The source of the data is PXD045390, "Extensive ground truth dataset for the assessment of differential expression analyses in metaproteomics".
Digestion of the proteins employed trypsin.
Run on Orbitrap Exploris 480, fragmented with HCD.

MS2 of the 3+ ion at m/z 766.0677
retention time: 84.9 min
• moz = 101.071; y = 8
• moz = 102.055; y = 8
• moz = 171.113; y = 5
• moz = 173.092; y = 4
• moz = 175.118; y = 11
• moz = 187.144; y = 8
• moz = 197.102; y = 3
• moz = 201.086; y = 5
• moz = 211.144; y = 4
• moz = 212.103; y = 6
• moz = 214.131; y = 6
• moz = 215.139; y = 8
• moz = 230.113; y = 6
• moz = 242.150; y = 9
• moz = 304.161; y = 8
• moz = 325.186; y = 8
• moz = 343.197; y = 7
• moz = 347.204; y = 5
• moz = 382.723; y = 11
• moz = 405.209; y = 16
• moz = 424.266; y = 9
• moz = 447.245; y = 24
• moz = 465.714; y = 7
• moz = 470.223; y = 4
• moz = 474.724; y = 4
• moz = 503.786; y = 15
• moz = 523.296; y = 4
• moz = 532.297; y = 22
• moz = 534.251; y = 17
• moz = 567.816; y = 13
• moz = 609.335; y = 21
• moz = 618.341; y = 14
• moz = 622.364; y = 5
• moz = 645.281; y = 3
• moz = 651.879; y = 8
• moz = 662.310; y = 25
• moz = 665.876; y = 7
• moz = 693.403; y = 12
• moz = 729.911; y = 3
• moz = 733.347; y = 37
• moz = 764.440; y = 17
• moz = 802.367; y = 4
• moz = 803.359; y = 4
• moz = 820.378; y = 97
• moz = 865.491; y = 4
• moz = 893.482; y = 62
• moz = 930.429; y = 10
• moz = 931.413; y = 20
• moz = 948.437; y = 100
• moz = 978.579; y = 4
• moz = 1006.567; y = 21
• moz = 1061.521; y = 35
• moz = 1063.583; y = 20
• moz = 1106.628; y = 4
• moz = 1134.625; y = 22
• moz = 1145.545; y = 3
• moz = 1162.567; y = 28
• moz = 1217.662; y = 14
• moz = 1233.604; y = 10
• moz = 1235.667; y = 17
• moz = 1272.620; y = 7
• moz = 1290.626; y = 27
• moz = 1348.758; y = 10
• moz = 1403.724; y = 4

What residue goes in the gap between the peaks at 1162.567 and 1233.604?
The difference is 71.037, which corresponds to alanine (A), residue mass 71.037.

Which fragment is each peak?
175.118 [y1 +R] | 304.161 [y2 +E] | 405.209 [y3 +T] | 534.251 [y4 +E] | 662.310 [y5 +Q] | 733.347 [y6 +A] | 820.378 [y7 +S] | 948.437 [y8 +Q] | 474.724 [y8++] | 1061.521 [y9 +L] | 1162.567 [y10 +T] | 1233.604 [y11 +A] | 1290.626 [y12 +G] | 214.131 [b2 +GR] | 424.266 [b4 +PL] | 622.364 [b6 +PT] | 693.403 [b7 +A] | 347.204 [b7++] | 764.440 [b8 +A] | 382.723 [b8++] | 893.482 [b9 +E] | 447.245 [b9++] | 1006.567 [b10 +L] | 503.786 [b10++] | 1063.583 [b11 +G] | 532.297 [b11++] | 1134.625 [b12 +A] | 567.816 [b12++] | 1235.667 [b13 +T] | 618.341 [b13++] | 1348.758 [b14 +L] | 645.281 [y5-NH3] | 802.367 [y7-H2O] | 803.359 [y7-NH3] | 930.429 [y8-H2O] | 931.413 [y8-NH3] | 465.714 [y8-H2O++] | 1145.545 [y10-NH3] | 1272.620 [y12-H2O] | 197.102 [b2-NH3] | 523.296 [b11-H2O++] | 1217.662 [b13-H2O] | 609.335 [b13-H2O++] | 665.876 [b14-H2O++] | 729.911 [b15-H2O++] | 865.491 [a9] | 1106.628 [a12] | 171.113 [internal-LG] | 173.092 [internal-TA] | 187.144 [internal-TL-CO] | 201.086 [internal-AE] | 211.144 [internal-PL] | 212.103 [internal-GAT-H2O] | 215.139 [internal-TL] | 230.113 [internal-GAT] | 242.150 [internal-LQ] | 325.186 [internal-TLQ-H2O] | 343.197 [internal-TLQ] | 470.223 [internal-PTAAE] | 101.071 [imm(Q)] | 102.055 [imm(E)]

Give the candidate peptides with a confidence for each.
GRPLPTAAELGATLQSAQETER
Confidence in the match: secure
Also possible: none